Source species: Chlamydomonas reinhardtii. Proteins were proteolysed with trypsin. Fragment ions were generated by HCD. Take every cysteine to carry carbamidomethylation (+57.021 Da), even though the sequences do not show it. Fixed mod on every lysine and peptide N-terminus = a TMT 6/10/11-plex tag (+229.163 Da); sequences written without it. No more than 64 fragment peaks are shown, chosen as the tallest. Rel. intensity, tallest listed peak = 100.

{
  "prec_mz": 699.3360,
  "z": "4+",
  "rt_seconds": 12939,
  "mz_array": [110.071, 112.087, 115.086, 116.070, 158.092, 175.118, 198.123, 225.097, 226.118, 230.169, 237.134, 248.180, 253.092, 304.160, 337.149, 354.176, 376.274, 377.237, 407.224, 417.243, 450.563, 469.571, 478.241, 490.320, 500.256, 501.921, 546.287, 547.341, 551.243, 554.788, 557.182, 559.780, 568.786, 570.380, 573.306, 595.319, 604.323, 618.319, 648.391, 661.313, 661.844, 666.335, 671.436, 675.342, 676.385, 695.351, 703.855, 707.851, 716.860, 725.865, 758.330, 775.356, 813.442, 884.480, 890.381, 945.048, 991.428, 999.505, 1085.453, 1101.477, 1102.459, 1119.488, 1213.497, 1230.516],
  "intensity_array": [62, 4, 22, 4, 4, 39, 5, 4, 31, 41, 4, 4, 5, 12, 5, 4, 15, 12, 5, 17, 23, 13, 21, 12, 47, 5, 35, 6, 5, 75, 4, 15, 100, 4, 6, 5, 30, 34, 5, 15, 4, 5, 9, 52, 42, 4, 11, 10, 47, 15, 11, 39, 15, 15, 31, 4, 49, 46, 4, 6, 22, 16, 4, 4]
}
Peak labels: y1 = 175.118 | y2 = 304.160 | y3 = 417.243 | y4 = 546.287 | y5 = 661.313 | y6 = 775.356 | y7 = 890.381 | y8 = 991.428 | y9 = 1119.488 | b1 = 377.237 | b2 = 490.320 | b3 = 547.341 | b4 = 676.385 | b5 = 813.442 | b5 2+ = 407.224 | b6 = 884.480 | b7 = 999.505 | b7 2+ = 500.256 | b8 2+ = 568.786 | b9 2+ = 618.319 | b10 2+ = 675.342 | b10 3+ = 450.563 | b11 2+ = 725.865 | y1-NH3 = 158.092 | y6-NH3 = 758.330 | y9-H2O = 1101.477 | y9-NH3 = 1102.459 | y9-H2O 2+ = 551.243 | y10-NH3 = 1230.516 | b8-H2O 2+ = 559.780 | b10-H2O 2+ = 666.335 | b11-H2O 2+ = 716.860 | a4 = 648.391 | int(PQ-CO) = 198.123 | int(DH-CO) = 225.097 | int(PQ) = 226.118 | int(HV) = 237.134 | int(DH) = 253.092 | int(PQQ) = 354.176 | imm(H) = 110.071 | imm(R-NH3) = 112.087 | whole tag = 230.169
Putative IDs:
* FLGEHADHVNTPQQTDNDELER (prob. 99%)
Modifications: only the fixed ones
Elemental formula: C115[13C]4H181N34[15N]O43
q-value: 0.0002
Precursor neutral mass: 2793.315 Da
Residues the ladder does not order: P12-Q13